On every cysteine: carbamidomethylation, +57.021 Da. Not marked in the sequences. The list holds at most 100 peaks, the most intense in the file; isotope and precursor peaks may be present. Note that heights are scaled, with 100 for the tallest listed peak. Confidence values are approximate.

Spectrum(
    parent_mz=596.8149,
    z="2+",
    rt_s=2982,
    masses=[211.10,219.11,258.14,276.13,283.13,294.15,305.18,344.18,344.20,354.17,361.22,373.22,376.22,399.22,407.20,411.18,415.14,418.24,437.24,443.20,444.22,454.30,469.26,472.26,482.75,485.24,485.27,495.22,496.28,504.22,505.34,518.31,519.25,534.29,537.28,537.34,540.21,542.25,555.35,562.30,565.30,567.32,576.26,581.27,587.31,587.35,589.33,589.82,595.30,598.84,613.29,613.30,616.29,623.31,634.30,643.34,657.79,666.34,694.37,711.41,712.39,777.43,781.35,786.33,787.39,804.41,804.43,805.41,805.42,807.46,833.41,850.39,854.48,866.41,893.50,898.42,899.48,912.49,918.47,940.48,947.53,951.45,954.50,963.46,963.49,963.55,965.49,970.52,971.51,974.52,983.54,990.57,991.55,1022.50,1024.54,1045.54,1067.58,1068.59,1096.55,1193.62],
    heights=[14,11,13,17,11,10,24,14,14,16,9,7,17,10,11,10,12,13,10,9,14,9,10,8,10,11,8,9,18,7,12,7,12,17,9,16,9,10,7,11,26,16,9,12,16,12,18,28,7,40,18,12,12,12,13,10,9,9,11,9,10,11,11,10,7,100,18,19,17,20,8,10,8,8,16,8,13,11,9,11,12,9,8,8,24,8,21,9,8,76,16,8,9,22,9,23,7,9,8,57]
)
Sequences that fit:
1. FAGIGIEEASAK - 99%
Chemical formula: C53H85N13O18
Precursor error: +1.4 ppm
Share of listed intensity explained: 23%
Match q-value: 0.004
Observed mass: 1191.615 Da
Termini: one end was not made by the enzyme
Residues whose order the peaks leave open: G5-I6, S10-K12
Explained peaks:
m/z 804.41: y8
m/z 974.52: y10
m/z 305.18: y3
m/z 1045.54: y11
m/z 805.41: y8 M+1
m/z 276.13: b3
m/z 376.22: y4
m/z 634.30: y6
m/z 899.48: y9-18
m/z 616.29: y6-18
m/z 219.11: b2
m/z 787.39: y8-17

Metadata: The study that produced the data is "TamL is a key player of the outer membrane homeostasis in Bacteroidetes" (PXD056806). The sample was sourced from Flavobacterium johnsoniae. Outer membrane or OMV proteins digested by FASP with trypsin; nanoLC (C18 Aurora 25 cm, 60 min gradient) on timsTOF Pro with DDA-PASEF. Sample details: medium: CYE medium. Enzymatic digestion was performed using trypsin. Analysis was carried out on timsTOF Pro.